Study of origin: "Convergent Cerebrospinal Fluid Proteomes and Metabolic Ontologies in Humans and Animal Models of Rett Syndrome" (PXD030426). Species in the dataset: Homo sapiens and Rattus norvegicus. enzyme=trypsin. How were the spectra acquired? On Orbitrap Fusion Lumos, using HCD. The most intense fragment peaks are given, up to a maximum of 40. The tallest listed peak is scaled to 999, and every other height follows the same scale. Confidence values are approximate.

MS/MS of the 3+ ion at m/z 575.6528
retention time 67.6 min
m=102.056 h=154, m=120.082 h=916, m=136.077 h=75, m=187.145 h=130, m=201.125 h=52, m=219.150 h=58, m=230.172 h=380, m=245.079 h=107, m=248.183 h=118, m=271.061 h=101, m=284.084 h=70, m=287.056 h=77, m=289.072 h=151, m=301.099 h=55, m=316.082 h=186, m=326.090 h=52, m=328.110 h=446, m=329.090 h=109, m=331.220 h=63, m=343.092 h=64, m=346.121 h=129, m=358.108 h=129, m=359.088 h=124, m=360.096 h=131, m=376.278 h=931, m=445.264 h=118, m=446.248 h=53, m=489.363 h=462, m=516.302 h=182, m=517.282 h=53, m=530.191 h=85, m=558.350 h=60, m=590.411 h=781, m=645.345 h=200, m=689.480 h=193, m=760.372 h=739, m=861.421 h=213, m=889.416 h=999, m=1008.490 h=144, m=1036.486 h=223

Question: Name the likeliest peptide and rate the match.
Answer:
#1 (+229.16)-TNAEN(+0.98)EFVTIK(+229.16) | almost certain, 99%

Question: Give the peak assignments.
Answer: 376.278 [y1+ +K(+229.16)], 489.363 [y2+ +I], 590.411 [y3+ +T], 689.480 [y4+ +V], 331.220 [b1+ +(+229.16)-T], 445.264 [b2+ +N], 516.302 [b3+ +A], 645.345 [b4+ +E], 760.372 [b5+ +N(+0.98)], 889.416 [b6+ +E], 1036.486 [b7+ +F], 861.421 [a6+], 1008.490 [a7+], 201.125 [internal-VT], 245.079 [internal-EN(+0.98)], 102.056 [Imm-E], 120.082 [Imm-F], 230.172 [whole tag]

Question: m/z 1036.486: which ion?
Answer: m/z 1036.486 is assigned as b7+, that is, the first 7 residues (TNAENEF), charge 1+.

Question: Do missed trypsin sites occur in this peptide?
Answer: There are none.